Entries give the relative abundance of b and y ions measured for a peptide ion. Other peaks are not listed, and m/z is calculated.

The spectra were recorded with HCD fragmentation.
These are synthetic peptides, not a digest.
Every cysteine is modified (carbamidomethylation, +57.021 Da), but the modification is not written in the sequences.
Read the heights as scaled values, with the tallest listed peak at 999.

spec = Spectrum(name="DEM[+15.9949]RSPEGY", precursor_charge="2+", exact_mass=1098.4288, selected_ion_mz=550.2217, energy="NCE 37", peaks=[(182.081,999,"y1"),(239.103,635,"y2"),(245.077,155,"b2"),(274.610,25,"b4²⁺"),(318.126,76,"b5²⁺"),(366.653,30,"b6²⁺"),(368.145,15,"y3"),(392.112,26,"b3"),(459.685,6,"b8²⁺"),(465.198,95,"y4"),(548.213,166,"b4"),(552.230,18,"y5"),(635.245,253,"b5"),(708.331,125,"y6"),(732.298,9,"b6"),(855.367,130,"y7"),(861.341,215,"b7"),(918.362,109,"b8")])

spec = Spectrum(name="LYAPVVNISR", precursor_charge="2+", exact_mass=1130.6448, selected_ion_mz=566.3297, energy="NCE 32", peaks=[(175.119,34,"y1"),(262.151,35,"y2"),(277.155,823,"b2"),(294.677,3,"y5²⁺"),(344.211,5,"y6²⁺"),(348.192,123,"b3"),(375.235,32,"y3"),(392.737,797,"y7²⁺"),(428.256,172,"y8²⁺"),(445.245,3,"b4"),(489.278,157,"y4"),(544.313,3,"b5"),(588.346,378,"y5"),(643.381,1,"b6"),(687.415,174,"y6"),(784.468,999,"y7"),(855.505,484,"y8"),(1018.568,60,"y9")])

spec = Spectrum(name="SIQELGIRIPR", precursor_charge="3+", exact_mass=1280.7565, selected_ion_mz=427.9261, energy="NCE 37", peaks=[(175.119,191,"y1"),(201.123,94,"b2"),(271.182,18,"y4²⁺"),(272.172,185,"y2"),(327.724,11,"y5²⁺"),(356.235,156,"y6²⁺"),(385.256,98,"y3"),(412.777,380,"y7²⁺"),(477.298,277,"y8²⁺"),(541.327,999,"y9²⁺"),(597.870,30,"y10²⁺"),(654.441,8,"y5"),(711.462,45,"y6"),(824.547,34,"y7")])

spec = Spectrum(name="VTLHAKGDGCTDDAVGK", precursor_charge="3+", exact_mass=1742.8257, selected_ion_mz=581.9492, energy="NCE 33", peaks=[(147.113,437,"y1"),(201.123,464,"b2"),(204.134,857,"y2"),(303.203,96,"y3"),(374.240,208,"y4"),(440.238,220,"b9²⁺"),(489.267,146,"y5"),(520.253,176,"b10²⁺"),(604.294,300,"y6"),(611.772,107,"y12²⁺"),(628.290,134,"b12²⁺"),(647.291,558,"y13²⁺"),(685.804,383,"b13²⁺"),(705.341,368,"y7"),(715.820,999,"y14²⁺"),(721.322,327,"b14²⁺"),(772.362,926,"y15²⁺"),(822.886,288,"y16²⁺"),(922.393,224,"y9")])

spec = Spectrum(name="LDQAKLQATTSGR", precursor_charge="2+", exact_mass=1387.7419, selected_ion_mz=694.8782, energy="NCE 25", peaks=[(175.119,26,"y1"),(229.118,47,"b2"),(232.140,29,"y2"),(319.172,60,"y3"),(357.177,337,"b3"),(420.220,128,"y4"),(428.214,366,"b4"),(481.275,134,"y9²⁺"),(516.793,133,"y10²⁺"),(521.268,167,"y5"),(556.309,176,"b5"),(580.823,999,"y11²⁺"),(592.305,358,"y6"),(638.336,303,"y12²⁺"),(669.393,390,"b6"),(720.363,696,"y7"),(797.452,164,"b7"),(833.448,990,"y8"),(868.489,80,"b8"),(961.543,340,"y9"),(969.536,26,"b9"),(1032.580,212,"y10"),(1070.584,19,"b10")])

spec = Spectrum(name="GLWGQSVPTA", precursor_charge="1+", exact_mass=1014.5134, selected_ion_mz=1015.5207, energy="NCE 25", peaks=[(288.155,267,"y3"),(387.224,90,"y4"),(542.272,265,"b5"),(629.304,194,"b6"),(728.373,999,"b7")])

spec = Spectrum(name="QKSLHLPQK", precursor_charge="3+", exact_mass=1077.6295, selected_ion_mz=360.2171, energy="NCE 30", peaks=[(147.113,217,"y1"),(186.616,81,"y3²⁺"),(243.158,26,"y4²⁺"),(257.161,133,"b2"),(297.672,15,"b5²⁺"),(311.687,156,"y5²⁺"),(344.193,12,"b3"),(354.214,193,"b6²⁺"),(368.229,17,"y6²⁺"),(372.224,999,"y3"),(402.740,56,"b7²⁺"),(411.745,72,"y7²⁺"),(457.277,5,"b4"),(466.769,14,"b8²⁺"),(475.793,19,"y8²⁺"),(485.308,207,"y4"),(594.336,34,"b5"),(622.367,30,"y5"),(707.420,4,"b6"),(804.473,3,"b7"),(822.483,8,"y7")])